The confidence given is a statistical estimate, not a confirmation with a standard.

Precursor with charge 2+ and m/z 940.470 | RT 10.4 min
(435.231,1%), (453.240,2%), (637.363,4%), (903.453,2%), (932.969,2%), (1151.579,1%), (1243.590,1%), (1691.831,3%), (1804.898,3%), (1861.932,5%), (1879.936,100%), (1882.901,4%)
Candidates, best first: {"THTIAINNANTFQHQLG": "fairly confident, 90%"}
PTMs: none; Elemental formula: C81H126N26O26; Share of listed intensity explained: 89%; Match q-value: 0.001; Cleavage: one end was not made by the enzyme; Order taken from the database: T1-I4, A5-I6, N7-T11, F12-Q15
Matched peaks: 435.231 [b4-H2O] | 453.240 [b4] | 637.363 [b6] | 1151.579 [b11] | 1243.590 [y11] | 1691.831 [b15] | 1804.898 [b16] | 1879.936 [p]

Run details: Digestion enzyme: trypsin. Instrument: timsTOF Pro (fragmentation by CID).